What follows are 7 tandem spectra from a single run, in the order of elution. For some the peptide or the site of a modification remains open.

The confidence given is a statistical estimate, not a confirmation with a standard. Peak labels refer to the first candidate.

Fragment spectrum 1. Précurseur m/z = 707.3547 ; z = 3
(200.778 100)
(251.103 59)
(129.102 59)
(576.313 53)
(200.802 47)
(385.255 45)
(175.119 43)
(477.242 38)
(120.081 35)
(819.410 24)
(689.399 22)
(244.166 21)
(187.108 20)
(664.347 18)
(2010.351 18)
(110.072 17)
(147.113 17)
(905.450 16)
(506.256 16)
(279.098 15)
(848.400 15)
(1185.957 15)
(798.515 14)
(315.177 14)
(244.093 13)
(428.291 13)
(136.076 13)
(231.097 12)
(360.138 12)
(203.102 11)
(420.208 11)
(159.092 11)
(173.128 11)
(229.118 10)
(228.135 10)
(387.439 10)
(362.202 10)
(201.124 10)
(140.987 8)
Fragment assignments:
175.119 → y1+
203.102 → a2+
231.097 → b2+
360.138 → b3+
477.242 → y4+
576.313 → y5+
689.399 → y6+
First choice: TEELNKEVASNSELVQSSR - probable
Formula: C86H146N26O36; Mass error: +1.4 ppm; Bond coverage: 6 of 18

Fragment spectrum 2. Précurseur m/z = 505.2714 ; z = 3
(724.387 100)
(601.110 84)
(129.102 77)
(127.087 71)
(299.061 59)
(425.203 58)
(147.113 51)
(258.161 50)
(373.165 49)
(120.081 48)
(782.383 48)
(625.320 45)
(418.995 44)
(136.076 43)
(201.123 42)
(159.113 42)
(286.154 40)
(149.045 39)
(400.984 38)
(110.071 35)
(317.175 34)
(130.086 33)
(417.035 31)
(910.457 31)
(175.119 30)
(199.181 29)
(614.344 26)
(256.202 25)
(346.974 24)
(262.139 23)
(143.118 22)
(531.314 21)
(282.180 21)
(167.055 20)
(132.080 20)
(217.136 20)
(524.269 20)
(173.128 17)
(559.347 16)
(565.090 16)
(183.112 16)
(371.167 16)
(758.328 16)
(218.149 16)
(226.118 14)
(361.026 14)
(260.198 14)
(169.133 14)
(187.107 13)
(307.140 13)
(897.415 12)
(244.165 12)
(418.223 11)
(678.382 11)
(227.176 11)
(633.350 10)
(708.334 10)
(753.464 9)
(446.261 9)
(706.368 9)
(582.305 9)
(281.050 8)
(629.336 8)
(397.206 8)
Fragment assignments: -
First choice: no confident match

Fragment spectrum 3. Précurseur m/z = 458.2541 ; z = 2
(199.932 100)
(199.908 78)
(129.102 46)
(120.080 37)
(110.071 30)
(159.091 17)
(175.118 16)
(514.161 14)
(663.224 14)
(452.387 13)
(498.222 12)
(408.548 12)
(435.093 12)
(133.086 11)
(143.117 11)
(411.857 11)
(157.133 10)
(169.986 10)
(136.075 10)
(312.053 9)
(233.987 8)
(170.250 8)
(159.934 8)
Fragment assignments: -
First choice: no confident match

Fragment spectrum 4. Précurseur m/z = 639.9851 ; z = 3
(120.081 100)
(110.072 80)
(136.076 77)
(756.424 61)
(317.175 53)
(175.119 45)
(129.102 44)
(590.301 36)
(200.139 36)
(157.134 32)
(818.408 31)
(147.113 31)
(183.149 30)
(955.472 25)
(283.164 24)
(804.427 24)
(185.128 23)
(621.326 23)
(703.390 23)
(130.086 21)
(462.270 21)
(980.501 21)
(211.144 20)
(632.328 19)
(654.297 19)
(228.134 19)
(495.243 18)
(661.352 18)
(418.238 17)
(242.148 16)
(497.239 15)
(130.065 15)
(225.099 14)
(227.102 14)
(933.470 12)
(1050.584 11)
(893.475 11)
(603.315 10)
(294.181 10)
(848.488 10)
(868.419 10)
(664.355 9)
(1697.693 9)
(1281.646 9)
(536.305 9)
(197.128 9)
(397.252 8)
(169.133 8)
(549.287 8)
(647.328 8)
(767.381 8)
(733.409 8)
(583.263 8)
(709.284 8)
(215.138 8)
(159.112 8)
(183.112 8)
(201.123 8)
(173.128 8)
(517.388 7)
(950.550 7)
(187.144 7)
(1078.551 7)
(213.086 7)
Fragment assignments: -
First choice: unassigned

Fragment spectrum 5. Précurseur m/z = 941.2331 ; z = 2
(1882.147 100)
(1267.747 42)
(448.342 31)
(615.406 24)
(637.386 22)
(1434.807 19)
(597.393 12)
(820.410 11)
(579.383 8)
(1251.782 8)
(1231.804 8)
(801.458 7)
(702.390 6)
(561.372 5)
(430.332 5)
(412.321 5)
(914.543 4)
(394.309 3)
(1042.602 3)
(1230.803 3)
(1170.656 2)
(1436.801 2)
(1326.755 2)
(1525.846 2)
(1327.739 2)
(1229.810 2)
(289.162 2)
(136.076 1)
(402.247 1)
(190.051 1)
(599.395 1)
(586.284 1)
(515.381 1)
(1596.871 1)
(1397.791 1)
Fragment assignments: -
First choice: no reliable match

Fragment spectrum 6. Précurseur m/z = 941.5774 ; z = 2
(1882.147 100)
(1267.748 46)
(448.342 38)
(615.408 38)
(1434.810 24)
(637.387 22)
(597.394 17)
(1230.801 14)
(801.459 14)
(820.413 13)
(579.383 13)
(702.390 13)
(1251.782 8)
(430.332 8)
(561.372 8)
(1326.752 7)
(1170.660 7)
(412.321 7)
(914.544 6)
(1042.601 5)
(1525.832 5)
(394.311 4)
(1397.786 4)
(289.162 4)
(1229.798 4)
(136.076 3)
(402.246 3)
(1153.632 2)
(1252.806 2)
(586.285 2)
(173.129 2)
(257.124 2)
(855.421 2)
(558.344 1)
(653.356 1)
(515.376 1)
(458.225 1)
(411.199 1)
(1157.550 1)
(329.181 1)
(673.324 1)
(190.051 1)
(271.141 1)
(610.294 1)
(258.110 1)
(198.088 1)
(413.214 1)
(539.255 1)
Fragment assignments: -
First choice: unknown

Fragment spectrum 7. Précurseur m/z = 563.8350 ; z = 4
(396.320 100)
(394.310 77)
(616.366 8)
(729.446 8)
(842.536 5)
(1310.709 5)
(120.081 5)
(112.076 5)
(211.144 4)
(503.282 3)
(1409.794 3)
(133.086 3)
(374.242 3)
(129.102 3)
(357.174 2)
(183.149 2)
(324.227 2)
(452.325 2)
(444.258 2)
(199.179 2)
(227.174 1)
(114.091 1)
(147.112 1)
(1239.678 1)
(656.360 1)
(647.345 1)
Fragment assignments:
120.081 → Imm-F
129.102 → y1-H2O+
147.112 → y1+
374.242 → y3+
503.282 → y4+
616.366 → y5+
729.446 → y6+
842.536 → y7+
First choice: QVIIGNLYHFKPLIIENIK - probable
Formula: C108H174N26O26; Mass error: +0.7 ppm; Bond coverage: 6 of 18

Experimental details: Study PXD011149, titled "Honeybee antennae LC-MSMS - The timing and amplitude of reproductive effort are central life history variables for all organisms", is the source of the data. The sample analysed here came from Apis mellifera. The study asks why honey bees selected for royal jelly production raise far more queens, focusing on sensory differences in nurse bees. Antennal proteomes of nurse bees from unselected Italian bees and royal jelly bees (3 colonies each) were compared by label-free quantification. The digesting enzyme was trypsin. Mass spectrometer: Q Exactive.